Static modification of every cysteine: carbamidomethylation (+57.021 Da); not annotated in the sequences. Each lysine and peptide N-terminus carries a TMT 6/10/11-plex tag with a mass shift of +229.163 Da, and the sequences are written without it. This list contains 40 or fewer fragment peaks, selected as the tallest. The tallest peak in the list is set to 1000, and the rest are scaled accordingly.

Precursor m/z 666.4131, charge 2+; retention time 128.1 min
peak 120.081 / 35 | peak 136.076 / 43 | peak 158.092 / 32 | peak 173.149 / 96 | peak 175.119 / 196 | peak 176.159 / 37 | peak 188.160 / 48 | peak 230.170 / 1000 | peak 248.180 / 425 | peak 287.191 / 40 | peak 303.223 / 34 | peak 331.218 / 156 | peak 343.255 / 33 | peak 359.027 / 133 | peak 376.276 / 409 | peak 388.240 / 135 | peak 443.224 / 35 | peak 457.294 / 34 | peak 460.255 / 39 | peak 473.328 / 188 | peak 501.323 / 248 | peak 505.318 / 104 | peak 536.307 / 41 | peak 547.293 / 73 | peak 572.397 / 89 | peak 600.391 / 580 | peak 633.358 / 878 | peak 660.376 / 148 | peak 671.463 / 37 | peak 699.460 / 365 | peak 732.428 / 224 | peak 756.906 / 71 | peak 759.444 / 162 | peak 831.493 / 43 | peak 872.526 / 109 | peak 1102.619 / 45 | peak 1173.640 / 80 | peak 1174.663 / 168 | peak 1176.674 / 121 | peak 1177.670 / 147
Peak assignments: y1 +K at 376.276 | y2 +C at 536.307 | y3 +P at 633.358 | y4 +V at 732.428 | y5 +V at 831.493 | b1 +T at 331.218 | b2 +G at 388.240 | b3 +I at 501.323 | b4 +V at 600.391 | b5 +V at 699.460 | a1 at 303.223 | a3 at 473.328 | a4 at 572.397 | a5 at 671.463 | whole tag at 230.170
Candidate: TGIVVPCK
Assignment confidence: 90%
Formula: C54[13C]8H108N12[15N]2O15S
Monoisotopic mass: 1330.8048 Da
Precursor mass error: +5.1 ppm
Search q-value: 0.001
Protein: Partitioning defective 3 homolog B (PARD3B, Q8TEW8)
Taxon: Homo sapiens
Neutral mass: 1330.812 Da
Order not fixed by the main ion series: none

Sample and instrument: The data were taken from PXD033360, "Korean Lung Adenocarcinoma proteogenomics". Material from Homo sapiens was analysed. Experimental condition: material: lung tissue; clinical group: never-smoker lung adenocarcinoma without EGFR or ALK alteration; extract: tryptic peptides, high-pH reversed-phase fraction, global proteome; fraction: 19. Enzyme used for proteolysis: trypsin. Note that the data were acquired on Q Exactive with HCD fragmentation.